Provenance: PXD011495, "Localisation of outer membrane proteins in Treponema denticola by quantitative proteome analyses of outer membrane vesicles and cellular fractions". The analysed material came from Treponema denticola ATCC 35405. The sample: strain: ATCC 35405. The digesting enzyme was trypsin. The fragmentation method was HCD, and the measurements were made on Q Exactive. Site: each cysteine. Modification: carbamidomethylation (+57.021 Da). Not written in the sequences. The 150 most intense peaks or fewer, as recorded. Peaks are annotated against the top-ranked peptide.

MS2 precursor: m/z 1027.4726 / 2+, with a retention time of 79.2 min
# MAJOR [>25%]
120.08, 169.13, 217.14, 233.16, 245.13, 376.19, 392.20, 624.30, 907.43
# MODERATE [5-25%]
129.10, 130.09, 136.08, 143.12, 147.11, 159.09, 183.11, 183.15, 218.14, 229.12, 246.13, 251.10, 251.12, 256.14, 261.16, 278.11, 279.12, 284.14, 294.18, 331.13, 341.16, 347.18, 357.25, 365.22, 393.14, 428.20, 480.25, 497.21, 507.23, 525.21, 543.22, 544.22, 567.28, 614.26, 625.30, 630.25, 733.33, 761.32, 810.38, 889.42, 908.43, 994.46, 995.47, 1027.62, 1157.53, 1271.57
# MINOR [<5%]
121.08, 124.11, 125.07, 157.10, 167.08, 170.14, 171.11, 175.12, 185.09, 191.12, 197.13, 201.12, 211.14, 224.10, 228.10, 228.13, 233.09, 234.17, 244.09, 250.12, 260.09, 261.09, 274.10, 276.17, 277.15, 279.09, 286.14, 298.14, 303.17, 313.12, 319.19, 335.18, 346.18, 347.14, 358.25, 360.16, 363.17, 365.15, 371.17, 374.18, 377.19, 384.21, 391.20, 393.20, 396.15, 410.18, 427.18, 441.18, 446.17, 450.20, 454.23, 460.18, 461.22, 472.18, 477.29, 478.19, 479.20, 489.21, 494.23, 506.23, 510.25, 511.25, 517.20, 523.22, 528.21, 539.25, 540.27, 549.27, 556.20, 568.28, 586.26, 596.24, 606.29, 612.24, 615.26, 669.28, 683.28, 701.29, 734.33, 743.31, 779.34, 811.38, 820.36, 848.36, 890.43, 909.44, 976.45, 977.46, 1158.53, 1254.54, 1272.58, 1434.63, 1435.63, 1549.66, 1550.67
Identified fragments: 147.11 [y1 +K] | 294.18 [y2 +F] | 365.22 [y3 +A] | 480.25 [y4 +D] | 567.28 [y5 +S] | 624.30 [y6 +G] | 810.38 [y7 +W] | 907.43 [y8 +P] | 994.46 [y9 +S] | 1157.53 [y10 +Y] | 1271.57 [y11 +N] | 1434.63 [y12 +Y] | 1549.66 [y13 +D] | 245.13 [b2 +LM] | 392.20 [b3 +F] | 129.10 [y1-H2O] | 130.09 [y1-NH3] | 276.17 [y2-H2O] | 277.15 [y2-NH3] | 549.27 [y5-H2O] | 606.29 [y6-H2O] | 889.42 [y8-H2O] | 976.45 [y9-H2O] | 1254.54 [y11-NH3] | 217.14 [a2] | 157.10 [internal SP-CO] | 167.08 [internal SP-H2O] | 185.09 [internal SP] | 201.12 [internal ID-CO] | 229.12 [internal ID] | 233.09 [internal YS-H2O] | 233.16 [internal FI-CO] | 250.12 [internal YN-CO] | 251.10 [internal YS] | 256.14 [internal PW-CO] | 260.09 [internal GSD] | 261.16 [internal FI] | 274.10 [internal SDA] | 278.11 [internal YN] | 284.14 [internal PW] | 331.13 [internal GSDA] | 341.16 [internal PWG] | 371.17 [internal SPW] | 376.19 [internal FID] | 393.14 [internal DYN] | 428.20 [internal SPWG] | 441.18 [internal YNY] | 446.17 [internal WGSD] | 506.23 [internal IDYN] | 507.23 [internal MFID] | 528.21 [internal YNYS] | 539.25 [internal FIDY] | 543.22 [internal PWGSD] | 556.20 [internal DYNY] | 614.26 [internal PWGSDA] | 120.08 [imm. F] | 136.08 [imm. Y] | 159.09 [imm. W] | 121.08 [imm. F isotope] | 218.14 [a2 isotope] | 234.17 [internal FI-CO isotope] | 246.13 [b2 isotope] | 377.19 [internal FID isotope] | 393.20 [b3 isotope] | 544.22 [internal PWGSD isotope] | 568.28 [y5 isotope] | 615.26 [internal PWGSDA isotope] | 625.30 [y6 isotope] | 811.38 [y7 isotope] | 890.43 [y8-H2O isotope] | 908.43 [y8 isotope] | 909.44 [y8 2nd isotope] | 977.46 [y9-H2O isotope] | 995.47 [y9 isotope] | 1158.53 [y10 isotope] | 1272.58 [y11 isotope] | 1435.63 [y12 isotope] | 1550.67 [y13 isotope]
Peptide: LMFIDYNYSPWGSDAFK (99%)
Formula: C98H132N20O27S
Calculated monoisotopic mass: 2052.9292 Da
Share of listed intensity explained: 74%
Protein: V-type ATP synthase alpha chain (atpA, Q73M28)
Taxon: Treponema denticola
Stretches of unproven order: L1-M2